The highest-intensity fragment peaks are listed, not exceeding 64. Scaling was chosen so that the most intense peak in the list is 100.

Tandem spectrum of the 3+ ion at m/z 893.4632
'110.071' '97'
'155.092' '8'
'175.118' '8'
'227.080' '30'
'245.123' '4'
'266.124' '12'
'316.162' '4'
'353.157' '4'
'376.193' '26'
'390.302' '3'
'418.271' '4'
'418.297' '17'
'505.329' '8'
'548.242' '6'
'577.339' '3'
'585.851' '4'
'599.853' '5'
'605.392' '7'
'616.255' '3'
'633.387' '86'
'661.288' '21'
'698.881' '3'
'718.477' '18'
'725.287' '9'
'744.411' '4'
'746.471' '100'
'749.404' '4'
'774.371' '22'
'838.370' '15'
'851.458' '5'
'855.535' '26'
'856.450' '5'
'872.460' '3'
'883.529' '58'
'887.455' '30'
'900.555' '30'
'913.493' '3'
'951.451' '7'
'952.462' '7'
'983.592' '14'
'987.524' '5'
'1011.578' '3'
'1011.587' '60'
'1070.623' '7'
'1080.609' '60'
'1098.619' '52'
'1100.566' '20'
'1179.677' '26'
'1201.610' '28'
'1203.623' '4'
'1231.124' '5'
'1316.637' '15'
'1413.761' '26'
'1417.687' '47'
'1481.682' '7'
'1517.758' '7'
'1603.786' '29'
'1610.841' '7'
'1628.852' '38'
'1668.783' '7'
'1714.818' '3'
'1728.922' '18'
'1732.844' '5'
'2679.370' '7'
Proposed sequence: [+304.2071]-ISQIHQSVTDTNVILSM[+15.9949]DNSR (0.99)
Mass error: +0.4 ppm | Cleavages seen: 15 of 20 | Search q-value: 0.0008 | From protein: Keratin, type II cytoskeletal 2 epidermal (KRT2, P35908) | Neutral mass: 2677.368 Da
Labelled peaks: immonium H 110.071; y1 175.118; y2-17 245.123; int(HQ) 266.124; int(HQS) 353.157; y3 376.193; a1 390.302; b1 418.297; b2 505.329; a3 605.392; b3 633.387; y6-64 661.288; a4 718.477; y6 725.287; b4 746.471; y7-64 774.371; y7 838.370; a5 855.535; b5 883.529; precursor-18^3+ 887.455; y8 951.451; y8 iso1 952.462; a6 983.592; b6 1011.587; a7 1070.623; b7-18 1080.609; b7 1098.619; y10-64 1100.566; b8-18 1179.677; y11-64 1201.610; y12-64 1316.637; b10 1413.761; y13-64 1417.687; y13 1481.682; y15-64 1603.786; b12-18 1610.841; b12 1628.852

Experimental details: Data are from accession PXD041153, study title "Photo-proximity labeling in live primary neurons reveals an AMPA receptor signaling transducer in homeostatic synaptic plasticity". The specimen is from Rattus norvegicus. Photo-proximity labeling with antibody-conjugated flavin photocatalysts was used in live primary rat neurons to biotinylate and recover proteins near the GluA1 subunit of AMPA receptors. Enriched proteins were quantified by TMT multiplexed proteomics to find interactors, leading to a calcium sensor involved in homeostatic plasticity. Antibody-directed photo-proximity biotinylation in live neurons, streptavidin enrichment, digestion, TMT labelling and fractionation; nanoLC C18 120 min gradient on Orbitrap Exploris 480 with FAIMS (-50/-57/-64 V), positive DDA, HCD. Enzyme: trypsin. Measurements were performed with Orbitrap Exploris 480 as the instrument. Fragment peaks have been charge-reduced to 1+ wherever their charge could be determined.